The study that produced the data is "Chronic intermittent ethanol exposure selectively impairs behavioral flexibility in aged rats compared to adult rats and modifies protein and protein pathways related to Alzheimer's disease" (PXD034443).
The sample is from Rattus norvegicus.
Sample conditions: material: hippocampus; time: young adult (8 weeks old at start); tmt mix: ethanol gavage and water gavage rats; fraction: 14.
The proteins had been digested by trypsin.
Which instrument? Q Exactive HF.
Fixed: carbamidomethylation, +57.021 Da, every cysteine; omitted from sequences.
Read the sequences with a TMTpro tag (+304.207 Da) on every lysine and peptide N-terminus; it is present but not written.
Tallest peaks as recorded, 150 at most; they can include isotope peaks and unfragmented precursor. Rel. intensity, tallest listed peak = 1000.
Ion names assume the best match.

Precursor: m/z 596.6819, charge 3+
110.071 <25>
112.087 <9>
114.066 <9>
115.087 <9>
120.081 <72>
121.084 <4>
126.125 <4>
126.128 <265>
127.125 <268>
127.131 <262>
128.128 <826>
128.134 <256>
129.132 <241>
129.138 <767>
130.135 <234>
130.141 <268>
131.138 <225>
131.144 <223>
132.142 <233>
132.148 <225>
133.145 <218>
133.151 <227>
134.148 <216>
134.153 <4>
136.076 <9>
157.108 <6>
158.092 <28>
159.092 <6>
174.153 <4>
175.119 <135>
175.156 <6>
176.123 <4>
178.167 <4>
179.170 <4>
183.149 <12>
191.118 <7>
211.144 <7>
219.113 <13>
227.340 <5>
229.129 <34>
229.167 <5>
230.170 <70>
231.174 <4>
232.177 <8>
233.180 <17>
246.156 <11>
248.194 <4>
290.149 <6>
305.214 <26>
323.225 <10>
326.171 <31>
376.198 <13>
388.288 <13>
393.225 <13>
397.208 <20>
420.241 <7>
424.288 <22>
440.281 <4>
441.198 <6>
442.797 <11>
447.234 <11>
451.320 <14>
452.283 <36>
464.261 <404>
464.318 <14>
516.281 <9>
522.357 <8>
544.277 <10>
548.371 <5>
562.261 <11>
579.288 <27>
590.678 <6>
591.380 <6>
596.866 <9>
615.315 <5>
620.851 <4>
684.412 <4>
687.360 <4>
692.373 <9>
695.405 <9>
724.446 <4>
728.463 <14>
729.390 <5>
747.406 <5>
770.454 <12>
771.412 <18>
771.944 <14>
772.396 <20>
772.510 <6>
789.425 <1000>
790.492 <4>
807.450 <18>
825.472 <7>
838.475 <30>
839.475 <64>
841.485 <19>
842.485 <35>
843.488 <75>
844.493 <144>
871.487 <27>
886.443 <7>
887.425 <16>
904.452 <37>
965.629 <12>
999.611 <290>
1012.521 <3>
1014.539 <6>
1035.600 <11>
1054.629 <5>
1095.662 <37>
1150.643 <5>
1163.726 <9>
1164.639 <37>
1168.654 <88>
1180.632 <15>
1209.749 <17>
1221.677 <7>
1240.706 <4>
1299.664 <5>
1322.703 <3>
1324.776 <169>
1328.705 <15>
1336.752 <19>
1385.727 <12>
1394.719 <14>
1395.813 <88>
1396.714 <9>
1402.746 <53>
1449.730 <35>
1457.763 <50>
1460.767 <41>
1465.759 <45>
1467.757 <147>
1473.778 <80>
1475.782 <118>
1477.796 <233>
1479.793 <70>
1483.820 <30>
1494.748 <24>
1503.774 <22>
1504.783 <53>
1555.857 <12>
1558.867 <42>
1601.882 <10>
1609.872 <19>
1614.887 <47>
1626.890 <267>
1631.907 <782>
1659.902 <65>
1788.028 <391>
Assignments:
175.119,y1 +R
246.156,y2 +A
393.225,y3 +F
464.261,y4 +A
579.288,y5 +D
290.149,y5++
692.373,y6 +L
789.425,y7 +P
904.452,y8 +D
1336.752,y9 +K
452.283,b1 +F
442.797,b2++ +K
999.611,b3 +D
1209.749,b5 +PL
1324.776,b6 +D
1395.813,b7 +A
771.944,b8++ +F
157.108,y1-H2O
158.092,y1-NH3
229.129,y2-NH3
376.198,y3-NH3
447.234,y4-NH3
562.261,y5-NH3
771.412,y7-H2O
772.396,y7-NH3
886.443,y8-H2O
887.425,y8-NH3
424.288,a1
590.678,parent-H2O+++
1788.028,parent
183.149,internal-PL-CO
191.118,internal-AF-CO
211.144,internal-PL
219.113,internal-AF
326.171,internal-DPL
397.208,internal-PLDA
441.198,internal-DPLD
544.277,internal-PLDAF
615.315,internal-PLDAFA
112.087,Imm-R-NH3
120.081,Imm-F
305.214,whole tag
126.125,reporter
126.128,reporter
127.125,reporter
127.131,reporter
128.128,reporter
128.134,reporter
129.132,reporter
129.138,reporter
130.135,reporter
130.141,reporter
131.138,reporter
131.144,reporter
132.142,reporter
132.148,reporter
133.145,reporter
133.151,reporter
134.148,reporter
134.153,reporter
121.084,Imm-F iso1
176.123,y1 iso1
Sequence: FKDPLDAFAR
Confidence: 0.99
Molecular formula: C71[13C]14H132N16[15N]4O21; Calculated mass: 1787.0227 Da; Mass error: +0.7 ppm; Explained intensity: 71%; Bond coverage: 9 of 9; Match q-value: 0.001; Precursor neutral mass: 1787.024 Da